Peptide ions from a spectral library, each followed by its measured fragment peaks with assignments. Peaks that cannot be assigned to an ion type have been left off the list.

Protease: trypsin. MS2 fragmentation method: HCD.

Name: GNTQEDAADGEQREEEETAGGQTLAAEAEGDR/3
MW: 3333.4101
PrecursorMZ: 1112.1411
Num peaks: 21
172.071 25 b2
175.118 68 y1
230.113 25 int. TAG
255.108 21 b3-H2O
273.118 23 b3
347.166 35 y3
547.246 47 y5
676.289 29 y6
747.324 61 y7
818.360 89 y8
931.447 48 y9
1030.915 23 b19 2+
1032.495 46 y10
1106.141 35 prec-H2O 3+
1217.036 41 y23 2+
1274.589 100 y13
1310.071 29 y25 2+
1403.099 24 y27 2+
1446.683 18 y15
1467.628 24 y28 2+
1468.124 47 y28 2+ isotope
Confidence in the match: 0.99